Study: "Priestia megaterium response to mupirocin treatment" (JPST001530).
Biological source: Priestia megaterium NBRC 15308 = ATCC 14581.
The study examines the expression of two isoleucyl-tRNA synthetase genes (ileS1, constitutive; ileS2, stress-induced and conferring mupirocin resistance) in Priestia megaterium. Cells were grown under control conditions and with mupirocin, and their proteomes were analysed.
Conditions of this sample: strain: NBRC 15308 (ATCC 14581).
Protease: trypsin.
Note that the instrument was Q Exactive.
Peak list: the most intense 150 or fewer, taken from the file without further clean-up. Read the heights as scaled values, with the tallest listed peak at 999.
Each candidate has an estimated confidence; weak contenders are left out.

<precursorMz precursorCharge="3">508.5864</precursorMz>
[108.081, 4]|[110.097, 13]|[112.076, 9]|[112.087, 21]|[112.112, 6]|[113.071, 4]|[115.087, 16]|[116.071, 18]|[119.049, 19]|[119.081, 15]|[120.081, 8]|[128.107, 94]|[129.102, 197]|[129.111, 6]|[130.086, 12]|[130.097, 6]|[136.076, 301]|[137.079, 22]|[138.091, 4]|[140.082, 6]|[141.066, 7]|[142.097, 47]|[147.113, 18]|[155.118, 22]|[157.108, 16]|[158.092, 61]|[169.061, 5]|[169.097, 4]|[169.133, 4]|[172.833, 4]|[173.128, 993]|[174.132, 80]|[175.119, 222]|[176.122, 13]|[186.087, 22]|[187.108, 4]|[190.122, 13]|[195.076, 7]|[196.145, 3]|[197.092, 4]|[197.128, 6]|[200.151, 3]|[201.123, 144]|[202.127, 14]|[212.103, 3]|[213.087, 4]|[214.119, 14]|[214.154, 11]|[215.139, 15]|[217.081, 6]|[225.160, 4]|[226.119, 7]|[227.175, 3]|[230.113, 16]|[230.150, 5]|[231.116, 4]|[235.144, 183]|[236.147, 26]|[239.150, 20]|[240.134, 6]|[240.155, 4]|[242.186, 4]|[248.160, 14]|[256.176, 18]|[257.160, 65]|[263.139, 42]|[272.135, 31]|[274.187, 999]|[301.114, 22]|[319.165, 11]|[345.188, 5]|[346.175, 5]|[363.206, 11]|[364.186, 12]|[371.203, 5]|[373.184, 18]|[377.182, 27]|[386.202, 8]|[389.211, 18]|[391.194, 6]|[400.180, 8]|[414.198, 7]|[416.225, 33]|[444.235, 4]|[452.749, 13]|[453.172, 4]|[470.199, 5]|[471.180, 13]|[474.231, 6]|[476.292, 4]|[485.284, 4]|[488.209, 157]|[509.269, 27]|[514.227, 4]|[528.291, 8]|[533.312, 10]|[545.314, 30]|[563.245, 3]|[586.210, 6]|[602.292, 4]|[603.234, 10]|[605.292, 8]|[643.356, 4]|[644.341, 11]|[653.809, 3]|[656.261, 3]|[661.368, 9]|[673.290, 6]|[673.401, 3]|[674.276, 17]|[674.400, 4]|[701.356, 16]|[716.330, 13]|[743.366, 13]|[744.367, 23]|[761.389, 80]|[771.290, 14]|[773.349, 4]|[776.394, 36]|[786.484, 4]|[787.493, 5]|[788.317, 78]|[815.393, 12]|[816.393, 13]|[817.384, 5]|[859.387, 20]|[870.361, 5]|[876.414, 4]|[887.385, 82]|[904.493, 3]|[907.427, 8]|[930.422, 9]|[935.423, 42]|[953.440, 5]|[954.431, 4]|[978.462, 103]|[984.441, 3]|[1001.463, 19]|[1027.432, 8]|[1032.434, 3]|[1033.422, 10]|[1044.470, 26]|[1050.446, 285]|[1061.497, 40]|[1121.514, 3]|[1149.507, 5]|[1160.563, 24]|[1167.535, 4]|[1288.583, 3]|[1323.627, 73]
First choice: TVYVNADSERDVR
Confidence: 99%
Modified residues: none
Formula: C63H102N20O24
Monoisotopic mass: 1522.7376 Da
Precursor mass error: -0.1 ppm
Protein match: DNA-directed RNA polymerase subunit epsilon (rpoY, A0A0B6APS9)
Organism: Priestia megaterium
Peak annotations:
m/z 175.119: y1
m/z 274.187: y2
m/z 389.211: y3
m/z 545.314: y4
m/z 761.389: y6
m/z 876.414: y7
m/z 474.231: y8(2+)
m/z 1061.497: y9
m/z 1160.563: y10
m/z 1323.627: y11
m/z 201.123: b2
m/z 364.186: b3
m/z 157.108: y1-H2O
m/z 158.092: y1-NH3
m/z 256.176: y2-H2O
m/z 257.160: y2-NH3
m/z 371.203: y3-H2O
m/z 528.291: y4-NH3
m/z 744.367: y6-NH3
m/z 859.387: y7-NH3
m/z 930.422: y8-NH3
m/z 1044.470: y9-NH3
m/z 653.809: y11-NH3(2+)
m/z 346.175: b3-H2O
m/z 173.128: a2
m/z 186.087: internal NA
m/z 214.119: internal VN
m/z 217.081: internal SE
m/z 235.144: internal VY-CO
m/z 263.139: internal VY
m/z 272.135: internal RD
m/z 301.114: internal NAD
m/z 373.184: internal SER
m/z 377.182: internal YVN
m/z 400.180: internal VNAD
m/z 488.209: internal DSER
m/z 112.087: Imm-R-NH3
m/z 136.076: Imm-Y
m/z 137.079: Imm-Y M+1
m/z 174.132: a2 M+1
m/z 176.122: y1 M+1
m/z 202.127: b2 M+1
m/z 236.147: internal VY-CO M+1
Further peaks fit a co-eluting peptide: LKDQGLLCK [z=2] - y1 147.113, b2 242.186, y3 363.206, y4 476.292, y5 533.312, y6 661.368, y7 776.394, y8 904.493